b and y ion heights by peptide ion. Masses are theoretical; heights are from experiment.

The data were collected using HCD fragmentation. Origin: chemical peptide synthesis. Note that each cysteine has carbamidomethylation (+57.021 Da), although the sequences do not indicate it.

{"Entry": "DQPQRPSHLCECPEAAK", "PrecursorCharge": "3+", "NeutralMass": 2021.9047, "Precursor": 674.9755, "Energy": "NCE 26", "peak_list": {"675.3130": [100, "y6"], "890.4169": [30, "y15++"], "244.0928": [7, "b2"], "964.3863": [4, "y8"], "147.1128": [3, "y1"], "473.7281": [3, "b8++"], "867.8698": [3, "b14++"], "218.1499": [2, "y2"], "289.1870": [2, "y3"], "530.2701": [2, "b9++"], "754.8221": [2, "b12++"], "903.3883": [2, "b15++"], "938.9069": [2, "b16++"], "946.4490": [2, "b8"], "515.2824": [1, "y5"], "539.2388": [1, "y9++"], "607.7682": [1, "y10++"], "625.3052": [1, "b5"], "804.3557": [1, "y7"], "1077.4703": [1, "y9"]}}

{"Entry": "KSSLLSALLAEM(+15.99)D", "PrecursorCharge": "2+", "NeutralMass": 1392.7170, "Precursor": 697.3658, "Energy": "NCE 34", "peak_list": {"281.0802": [100, "y2"], "800.4876": [29, "b8"], "913.5717": [22, "b9"], "410.1228": [16, "y3"], "481.1599": [16, "y4"], "984.6088": [15, "b10"], "529.3344": [14, "b5"], "687.4036": [14, "b7"], "1113.6514": [12, "b11"], "594.2440": [8, "y5"], "457.2895": [7, "b9++"], "416.2504": [6, "b4"], "400.7475": [5, "b8++"], "616.3665": [5, "b6"], "216.1343": [3, "b2"], "492.8080": [3, "b10++"], "707.3280": [3, "y6"], "134.0448": [2, "y1"], "303.1663": [2, "b3"], "557.3293": [2, "b11++"]}}

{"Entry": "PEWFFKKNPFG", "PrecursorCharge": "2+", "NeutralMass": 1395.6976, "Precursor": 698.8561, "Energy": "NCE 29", "peak_list": {"227.1026": [100, "b2"], "585.8083": [76, "y9++"], "320.1605": [64, "y3"], "413.1819": [47, "b3"], "837.4617": [44, "y7"], "661.3400": [38, "b10++"], "984.5302": [36, "y8"], "650.3297": [32, "y10++"], "1077.5516": [31, "b8"], "1170.6095": [31, "y9"], "690.3933": [30, "y6"], "562.2984": [19, "y5"], "560.2504": [16, "b4"], "434.2034": [13, "y4"], "223.1077": [11, "y2"], "707.3188": [11, "b5"], "587.8058": [10, "b9++"], "963.5087": [9, "b7"], "835.4138": [7, "b6"], "539.2795": [6, "b8++"]}}

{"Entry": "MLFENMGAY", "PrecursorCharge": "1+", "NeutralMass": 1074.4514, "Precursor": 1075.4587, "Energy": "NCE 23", "peak_list": {"766.3262": [100, "b6"], "894.3848": [94, "b8"], "635.2858": [56, "b5"], "555.2231": [39, "y5"], "823.3477": [32, "b7"], "831.3342": [31, "y7"], "684.2657": [21, "y6"], "521.2429": [17, "b4"], "392.2002": [9, "b3"], "441.1802": [8, "y4"], "245.1318": [5, "b2"], "310.1397": [3, "y3"], "944.4182": [3, "y8"]}}

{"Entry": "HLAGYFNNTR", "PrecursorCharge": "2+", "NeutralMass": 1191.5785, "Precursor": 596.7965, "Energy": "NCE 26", "peak_list": {"251.1503": [100, "b2"], "942.4428": [98, "y8"], "871.4057": [22, "y7"], "1055.5269": [21, "y9"], "322.1874": [10, "b3"], "651.3209": [7, "y5"], "814.3842": [4, "y6"], "379.2088": [3, "b4"], "542.2722": [3, "b5"], "175.1190": [2, "y1"], "504.2525": [2, "y4"], "528.2671": [2, "y9++"]}}

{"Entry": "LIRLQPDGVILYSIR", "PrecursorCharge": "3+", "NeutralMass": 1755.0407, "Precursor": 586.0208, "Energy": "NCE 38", "peak_list": {"651.3824": [100, "y5"], "538.2984": [97, "y4"], "764.4665": [70, "y6"], "893.5203": [57, "b8"], "624.4191": [46, "b5"], "992.5887": [39, "b9"], "836.4988": [26, "b7"], "375.2350": [24, "y3"], "175.1190": [23, "y1"], "920.5564": [15, "y8"], "227.1754": [11, "b2"], "383.2765": [10, "b3"], "1105.6729": [8, "b10"], "288.2030": [6, "y2"], "447.2638": [6, "b8++"], "496.3606": [6, "b4"], "1035.5834": [4, "y9"], "496.7980": [3, "b9++"], "863.5349": [3, "y7"], "1132.6361": [3, "y10"], "312.7132": [2, "b5++"], "821.9856": [1, "y14++"], "1218.7568": [1, "b11"]}}

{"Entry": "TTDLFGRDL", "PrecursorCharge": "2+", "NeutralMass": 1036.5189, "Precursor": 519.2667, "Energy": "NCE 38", "peak_list": {"607.3198": [100, "y5"], "835.4308": [85, "y7"], "720.4039": [62, "y6"], "460.2514": [42, "y4"], "318.1296": [26, "b3"], "203.1026": [19, "b2"], "936.4785": [12, "y8"], "247.1288": [6, "y2"], "132.1019": [5, "y1"], "403.2299": [5, "y3"], "304.1635": [2, "y5++"], "431.2137": [2, "b4"]}}

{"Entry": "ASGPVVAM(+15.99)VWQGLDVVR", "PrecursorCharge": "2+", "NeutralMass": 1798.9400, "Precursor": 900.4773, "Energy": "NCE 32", "peak_list": {"972.5261": [100, "y8"], "1289.6671": [74, "y11"], "658.3882": [58, "y6"], "1071.5946": [47, "y9"], "412.2191": [43, "b5"], "1388.7355": [41, "y12"], "373.2558": [38, "y3"], "175.1190": [33, "y1"], "786.4468": [33, "y7"], "1218.6300": [32, "y10"], "511.2875": [29, "b6"], "488.2827": [23, "y4"], "274.1874": [14, "y2"], "313.1506": [10, "b4"], "582.3246": [10, "b7"], "729.3600": [10, "b8"], "828.4284": [8, "b9"], "792.9319": [7, "y14++"], "601.3668": [6, "y5"], "216.0979": [3, "b3"], "821.4427": [3, "y15++"], "1487.8040": [3, "y13"], "159.0764": [2, "b2"], "1014.5077": [2, "b10"], "609.8186": [1, "y10++"], "744.4056": [1, "y13++"]}}

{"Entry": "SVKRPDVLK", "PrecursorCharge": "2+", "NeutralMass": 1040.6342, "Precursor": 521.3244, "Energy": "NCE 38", "peak_list": {"683.3835": [100, "b6"], "147.1128": [88, "y1"], "782.4519": [47, "b7"], "342.1954": [46, "b6++"], "895.5359": [35, "b8"], "260.1969": [21, "y2"], "391.7296": [18, "b7++"], "187.1077": [16, "b2"], "471.3038": [15, "b4"], "855.5411": [15, "y7"]}}

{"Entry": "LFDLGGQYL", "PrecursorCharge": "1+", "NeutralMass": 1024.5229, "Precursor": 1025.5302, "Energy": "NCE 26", "peak_list": {"731.3723": [100, "b7"], "894.4356": [82, "b8"], "376.1867": [62, "b3"], "650.3508": [25, "y6"], "546.2922": [24, "b5"], "603.3137": [21, "b6"], "295.1652": [19, "y2"], "537.2667": [19, "y5"], "489.2708": [18, "b4"], "765.3777": [17, "y7"], "423.2238": [12, "y3"], "261.1598": [6, "b2"], "912.4462": [5, "y8"], "132.1019": [4, "y1"], "480.2453": [4, "y4"]}}